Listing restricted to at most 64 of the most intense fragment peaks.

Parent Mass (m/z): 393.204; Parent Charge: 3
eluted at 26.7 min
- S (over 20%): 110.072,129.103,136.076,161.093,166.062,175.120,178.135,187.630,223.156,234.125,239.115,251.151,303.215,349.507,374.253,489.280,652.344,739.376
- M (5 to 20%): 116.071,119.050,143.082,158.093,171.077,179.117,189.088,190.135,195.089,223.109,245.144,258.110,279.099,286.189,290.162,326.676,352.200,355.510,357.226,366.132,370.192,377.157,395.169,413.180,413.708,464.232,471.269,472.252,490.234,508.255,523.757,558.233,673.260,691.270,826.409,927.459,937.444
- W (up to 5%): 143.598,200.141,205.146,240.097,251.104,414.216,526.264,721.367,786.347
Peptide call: LHTSSYDAKR
Match confidence: confident, 99%
PTMs: none
Elemental formula: C50H80N16O17
Calculated mass: 1176.5887 Da
Matched intensity: 80%
Bonds covered: 9 of 9
Protein match: Protein-arginine deiminase type-3 (PADI3, Q9ULW8)
Protein positions: 201-210
Protein's organism: Homo sapiens
Precursor neutral mass: 1176.590 Da
Order not shown by the fragments: none
Explained peaks: b2 at 251.151, y3 2+ at 187.630, imm(Y) at 136.076, y1 at 175.120, y3 at 374.253, y4 at 489.280, imm(H) at 110.072, y6 at 739.376, y2 at 303.215, y5 at 652.344, a2 at 223.156, internal-HT at 239.115, internal-TS-CO at 161.093, y7 at 826.409, b5-H2O at 508.255, internal-SY-CO at 223.109, y7 2+ at 413.708, y6 2+ at 370.192, y8 2+ at 464.232, y9-H2O 2+ at 523.757, y2-NH3 at 286.189, y9 3+ at 355.510, internal-TS at 189.088, y5 2+ at 326.676, b3 at 352.200, internal-HTSS at 413.180, y4-H2O at 471.269, y4-NH3 at 472.252, internal-TS-H2O at 171.077, y3-NH3 at 357.226, y3-NH3 2+ at 179.117, internal-YD at 279.099, y8 at 927.459, y4 2+ at 245.144, internal-SYD at 366.132, y1-NH3 at 158.093, internal-AK at 200.141, b5 at 526.264, internal-SY at 251.104, y6-H2O at 721.367, b7-H2O at 786.347, y2-NH3 2+ at 143.598

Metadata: The sample derives from Homo sapiens. Ions fragmented via HCD.